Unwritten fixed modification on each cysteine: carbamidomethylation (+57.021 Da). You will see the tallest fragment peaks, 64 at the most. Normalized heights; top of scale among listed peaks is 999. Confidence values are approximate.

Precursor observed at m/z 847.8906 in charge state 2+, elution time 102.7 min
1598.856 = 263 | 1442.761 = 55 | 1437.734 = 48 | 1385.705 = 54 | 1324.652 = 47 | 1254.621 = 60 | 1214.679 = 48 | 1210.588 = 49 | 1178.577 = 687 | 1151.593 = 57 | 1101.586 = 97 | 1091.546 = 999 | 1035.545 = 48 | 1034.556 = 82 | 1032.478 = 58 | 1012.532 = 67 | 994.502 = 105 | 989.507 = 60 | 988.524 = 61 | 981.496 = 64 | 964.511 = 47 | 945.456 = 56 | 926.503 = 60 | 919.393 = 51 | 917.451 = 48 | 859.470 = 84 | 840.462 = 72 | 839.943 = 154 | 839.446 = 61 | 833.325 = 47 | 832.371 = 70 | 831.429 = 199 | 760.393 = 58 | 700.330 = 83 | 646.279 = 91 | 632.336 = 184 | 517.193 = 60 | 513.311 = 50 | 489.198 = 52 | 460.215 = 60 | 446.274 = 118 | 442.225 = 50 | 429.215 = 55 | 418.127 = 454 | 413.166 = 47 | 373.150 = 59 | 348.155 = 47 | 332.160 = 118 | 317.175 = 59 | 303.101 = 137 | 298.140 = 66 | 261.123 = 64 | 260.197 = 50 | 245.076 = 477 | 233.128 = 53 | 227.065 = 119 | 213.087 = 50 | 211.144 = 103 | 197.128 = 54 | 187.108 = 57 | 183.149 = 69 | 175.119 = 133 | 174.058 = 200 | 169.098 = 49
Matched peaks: y2 +LK at 260.197; y3 +W at 446.274; y5 +GE at 632.336; y6 +Q at 760.393; y7 +A at 831.429; y8 +Y at 994.502; y9 +P at 1091.546; y10 +S at 1178.577; b1 +(+42.01)-M at 174.058; b2 +E at 303.101; b3 +D at 418.127; b4 +V at 517.193; a4 at 489.198; internal VS-H2O at 169.098; internal VS at 187.108; internal ED-H2O at 227.065; internal PY-CO at 233.128; internal ED at 245.076; internal PY at 261.123; internal PYA at 332.160; internal SPY at 348.155; internal GEW at 373.150; internal PYAQ at 460.215; internal PYAQGE at 646.279
Suggested sequence: (+42.01)-MEDVSPYAQGEWLK (prob. 99%)
PTMs: acetylation on the N-terminus
Elemental formula: C76H111N17O25S
Bonds covered: 11 of 13
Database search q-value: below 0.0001
Observed mass: 1693.767 Da

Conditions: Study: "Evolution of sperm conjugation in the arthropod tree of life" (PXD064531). Proteins were subjected to digestion with trypsin. Mass spectrometer: Orbitrap Fusion Lumos.